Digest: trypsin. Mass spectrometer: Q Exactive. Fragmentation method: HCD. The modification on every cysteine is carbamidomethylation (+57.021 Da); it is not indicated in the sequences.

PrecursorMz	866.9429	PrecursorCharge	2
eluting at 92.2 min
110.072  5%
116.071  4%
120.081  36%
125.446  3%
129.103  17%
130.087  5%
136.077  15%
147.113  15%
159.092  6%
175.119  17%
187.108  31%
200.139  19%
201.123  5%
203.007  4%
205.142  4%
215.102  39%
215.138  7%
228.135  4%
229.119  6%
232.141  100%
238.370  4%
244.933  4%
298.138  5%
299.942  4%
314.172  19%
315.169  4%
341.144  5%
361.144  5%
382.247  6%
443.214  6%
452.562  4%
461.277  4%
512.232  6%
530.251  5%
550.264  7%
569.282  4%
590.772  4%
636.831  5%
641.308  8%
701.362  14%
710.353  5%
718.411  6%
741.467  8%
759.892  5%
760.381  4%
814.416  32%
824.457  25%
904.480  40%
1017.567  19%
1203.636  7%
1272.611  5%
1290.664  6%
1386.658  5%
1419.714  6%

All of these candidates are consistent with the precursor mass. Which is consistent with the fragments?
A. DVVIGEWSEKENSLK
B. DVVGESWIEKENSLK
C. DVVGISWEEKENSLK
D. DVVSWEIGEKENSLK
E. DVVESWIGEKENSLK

Best fit: E
Compare the matched b and y ions: 10 for A, 10 for B, 10 for C, 12 for D and 16 for E.

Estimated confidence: firm
Ion assignments: y1-H2O = 129.103, y1-NH3 = 130.087, y1 = 147.113, Imm-W = 159.092, a2 = 187.108, internal-SL = 201.123, b2 = 215.102, internal-VE = 229.119, b3 = 314.172, internal-GEK = 315.169, b4 = 443.214, y4 = 461.277, b5-H2O = 512.232, b5 = 530.251, y11-H2O++ = 636.831, y12-H2O++ = 701.362, y12++ = 710.353, y6 = 718.411, y13++ = 759.892, y8 = 904.480, y9 = 1017.567, y10 = 1203.636, b11 = 1272.611, y11 = 1290.664, b12 = 1386.658, y12 = 1419.714